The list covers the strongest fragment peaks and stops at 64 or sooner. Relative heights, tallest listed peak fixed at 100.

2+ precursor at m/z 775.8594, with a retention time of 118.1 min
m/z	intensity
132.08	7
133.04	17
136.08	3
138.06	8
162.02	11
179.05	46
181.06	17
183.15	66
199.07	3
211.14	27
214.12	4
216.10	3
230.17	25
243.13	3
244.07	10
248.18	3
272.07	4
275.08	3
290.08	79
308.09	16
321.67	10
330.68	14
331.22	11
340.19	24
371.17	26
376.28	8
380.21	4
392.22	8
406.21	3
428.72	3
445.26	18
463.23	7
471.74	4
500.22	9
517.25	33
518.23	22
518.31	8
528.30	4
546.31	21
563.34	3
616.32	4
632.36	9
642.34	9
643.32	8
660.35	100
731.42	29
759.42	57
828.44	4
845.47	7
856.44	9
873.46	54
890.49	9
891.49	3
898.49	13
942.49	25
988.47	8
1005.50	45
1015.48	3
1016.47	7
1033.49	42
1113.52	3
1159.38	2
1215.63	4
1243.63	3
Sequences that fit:
  [TMT6plex]-TNTNVNC[Carbamidomethyl]PIEC[Carbamidomethyl] (confidence 0.99)
Modifications: a TMT 6/10/11-plex tag on the N-terminus, carbamidomethylation on C7 and carbamidomethylation on C11
Chemical formula: C59[13C]4H104N17[15N]O23S2
Calculated mass: 1549.7068 Da
Mass error: -1.6 ppm
Intensity explained: 78%
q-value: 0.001
Taxon: Homo sapiens
Observed mass: 1549.704 Da
Residues whose order the peaks leave open: P8-I9
Ion assignments:
132.08	7	?
133.04	17	immonium C(cam)
136.08	3	?
138.06	8	?
162.02	11	?
179.05	46	y1
181.06	17	?
183.15	66	int. PI-CO
199.07	3	?
211.14	27	int. PI
214.12	4	int. NV
216.10	3	int. NT
230.17	25	tag ion
243.13	3	int. IE
244.07	10	?
248.18	3	?
272.07	4	?
275.08	3	int. NC[Carbamidomethyl]
290.08	79	y2-H2O
308.09	16	y2
321.67	10	?
330.68	14	?
331.22	11	b1
340.19	24	int. PIE
371.17	26	int. C[Carbamidomethyl]PI
376.28	8	?
380.21	4	?
392.22	8	?
406.21	3	?
428.72	3	?
445.26	18	b2
463.23	7	?
471.74	4	?
500.22	9	y4-H2O
517.25	33	?
518.23	22	y4
518.31	8	a3
528.30	4	b3-H2O
546.31	21	b3
563.34	3	?
616.32	4	?
632.36	9	a4
642.34	9	b4-H2O
643.32	8	b4-NH3
660.35	100	b4
731.42	29	a5
759.42	57	b5
828.44	4	?
845.47	7	a6
856.44	9	b6-NH3
873.46	54	b6
890.49	9	?
891.49	3	?
898.49	13	?
942.49	25	?
988.47	8	?
1005.50	45	a7
1015.48	3	b7-H2O
1016.47	7	b7-NH3
1033.49	42	b7
1113.52	3	b8-NH3
1159.38	2	?
1215.63	4	a9
1243.63	3	b9

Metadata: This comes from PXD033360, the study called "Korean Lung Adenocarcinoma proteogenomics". The sample is from Homo sapiens. Conditions of this sample: material: lung tissue; clinical group: never-smoker lung adenocarcinoma without EGFR or ALK alteration; extract: tryptic peptides, high-pH reversed-phase fraction, global proteome; fraction: 17. The proteins were cleaved with trypsin. Spectra from Q Exactive, fragmentation method HCD.